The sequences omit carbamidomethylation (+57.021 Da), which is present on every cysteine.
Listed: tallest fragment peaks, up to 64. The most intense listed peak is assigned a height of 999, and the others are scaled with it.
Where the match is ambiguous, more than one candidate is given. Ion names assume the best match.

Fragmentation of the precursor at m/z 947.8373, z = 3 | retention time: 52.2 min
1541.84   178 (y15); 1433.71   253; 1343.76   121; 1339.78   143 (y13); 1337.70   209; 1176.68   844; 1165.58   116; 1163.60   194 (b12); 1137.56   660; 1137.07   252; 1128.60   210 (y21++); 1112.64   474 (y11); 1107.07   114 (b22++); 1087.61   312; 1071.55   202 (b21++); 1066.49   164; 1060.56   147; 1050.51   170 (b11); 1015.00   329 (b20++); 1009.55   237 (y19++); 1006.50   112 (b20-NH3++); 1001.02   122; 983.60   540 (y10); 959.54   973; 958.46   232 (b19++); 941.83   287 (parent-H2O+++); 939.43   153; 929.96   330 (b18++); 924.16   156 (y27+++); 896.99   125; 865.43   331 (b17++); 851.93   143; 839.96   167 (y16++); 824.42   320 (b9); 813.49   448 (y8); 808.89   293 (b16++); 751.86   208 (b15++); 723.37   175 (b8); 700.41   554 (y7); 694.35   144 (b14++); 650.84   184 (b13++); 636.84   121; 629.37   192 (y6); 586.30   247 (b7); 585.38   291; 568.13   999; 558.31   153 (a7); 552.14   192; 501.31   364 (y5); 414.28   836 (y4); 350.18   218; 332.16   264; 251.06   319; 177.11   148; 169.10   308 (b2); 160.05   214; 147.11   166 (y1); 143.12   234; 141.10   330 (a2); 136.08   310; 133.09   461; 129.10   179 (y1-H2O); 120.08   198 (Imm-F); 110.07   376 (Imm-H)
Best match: APFGGGVHTPELHSDNLEGLIAQSPGIK
Probability correct: 99%
Could also be: none
Modified residues: none; Formula: C126H197N35O40; Calculated monoisotopic mass: 2840.4457 Da; Residues the ladder does not order: F3-V7, P10-E11, P25-I27

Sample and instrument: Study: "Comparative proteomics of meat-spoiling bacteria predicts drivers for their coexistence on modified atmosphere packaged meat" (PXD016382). Sample details: material: bacterial cells; medium: meat simulation medium; time: exponential growth phase. For digestion, trypsin was used. Tandem mass spectra were obtained on Q Exactive HF-X by means of HCD fragmentation.